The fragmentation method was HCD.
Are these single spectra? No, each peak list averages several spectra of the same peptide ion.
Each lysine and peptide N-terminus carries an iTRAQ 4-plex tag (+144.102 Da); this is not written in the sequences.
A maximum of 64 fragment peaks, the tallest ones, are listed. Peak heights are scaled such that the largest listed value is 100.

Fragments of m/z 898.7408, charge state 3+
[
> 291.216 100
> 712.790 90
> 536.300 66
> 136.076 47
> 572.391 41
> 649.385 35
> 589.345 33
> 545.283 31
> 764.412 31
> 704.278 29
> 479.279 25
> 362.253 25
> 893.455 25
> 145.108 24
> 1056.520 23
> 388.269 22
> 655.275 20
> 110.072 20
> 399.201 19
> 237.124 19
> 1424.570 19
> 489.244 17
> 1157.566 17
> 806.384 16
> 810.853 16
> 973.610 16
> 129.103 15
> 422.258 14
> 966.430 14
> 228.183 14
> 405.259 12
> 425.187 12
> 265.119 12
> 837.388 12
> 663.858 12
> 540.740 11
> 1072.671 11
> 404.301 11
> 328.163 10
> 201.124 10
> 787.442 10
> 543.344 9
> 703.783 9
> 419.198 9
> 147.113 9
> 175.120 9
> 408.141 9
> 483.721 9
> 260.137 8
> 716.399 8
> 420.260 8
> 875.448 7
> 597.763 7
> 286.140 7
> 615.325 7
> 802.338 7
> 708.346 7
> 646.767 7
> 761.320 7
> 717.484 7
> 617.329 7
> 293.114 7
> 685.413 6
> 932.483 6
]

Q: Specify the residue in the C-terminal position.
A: K = lysine.

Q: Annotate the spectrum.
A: {"y1 +K": 291.216, "y2 +M": 422.258, "y3 +G": 479.279, "y4 +G": 536.300, "y5 +L": 649.385, "y6 +D": 764.412, "y7 +E": 893.455, "y8 +Y": 1056.520, "y9 +T": 1157.566, "b3 +RED": 545.283, "b4 +Y": 708.346, "b5 +E": 837.388, "b5++": 419.198, "b6 +E": 966.430, "b6++": 483.721, "b7++ +N": 540.740, "b8++ +N": 597.763, "b9++ +D": 655.275, "b10 +D": 1424.570, "b10++": 712.790, "y7-H2O": 875.448, "b9-NH3++": 646.767, "b10-H2O++": 703.783, "b10-NH3++": 704.278, "b12-H2O++": 810.853, "internal-TY-CO": 237.124, "internal-TY": 265.119, "internal-DLG": 286.140, "internal-YE": 293.114, "internal-EDY": 408.141, "imm(Y)": 136.076, "whole tag": 145.108}

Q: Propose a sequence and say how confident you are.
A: REDYEENNDDITYEDLGGMK
Assignment confidence: 99%
Competing matches: none found

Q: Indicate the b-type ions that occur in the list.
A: b3, b4, b5, b6, b7, b8, b9 and b10.